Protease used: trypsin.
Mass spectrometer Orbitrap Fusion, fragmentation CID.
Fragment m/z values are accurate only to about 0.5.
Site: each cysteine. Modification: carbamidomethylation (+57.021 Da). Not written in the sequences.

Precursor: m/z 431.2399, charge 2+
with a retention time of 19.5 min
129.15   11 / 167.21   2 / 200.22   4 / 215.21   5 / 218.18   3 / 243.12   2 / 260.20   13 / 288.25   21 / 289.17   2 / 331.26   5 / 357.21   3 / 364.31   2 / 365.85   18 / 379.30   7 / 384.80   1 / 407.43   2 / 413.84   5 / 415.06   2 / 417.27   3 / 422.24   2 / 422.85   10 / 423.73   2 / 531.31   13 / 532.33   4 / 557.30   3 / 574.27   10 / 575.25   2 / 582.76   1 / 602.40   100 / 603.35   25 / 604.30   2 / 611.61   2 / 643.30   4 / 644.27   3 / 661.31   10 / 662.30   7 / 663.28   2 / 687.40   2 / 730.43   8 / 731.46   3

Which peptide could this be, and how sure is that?
MKANELR (99%)

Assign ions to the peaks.
243.12 (b2-NH3) | 260.20 (b2) | 288.25 (y2) | 331.26 (b3) | 365.85 (y6(2+)) | 417.27 (y3) | 422.24 (prec-H2O(2+)) | 531.31 (y4) | 532.33 (y4 13C) | 557.30 (b5-NH3) | 574.27 (b5) | 575.25 (b5 13C) | 602.40 (y5) | 603.35 (y5 13C) | 687.40 (b6) | 730.43 (y6) | 731.46 (y6 13C)

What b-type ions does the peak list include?
b2, b3, b5 and b6.

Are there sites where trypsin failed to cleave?
Missed cleavages: 1; C-terminal to K2.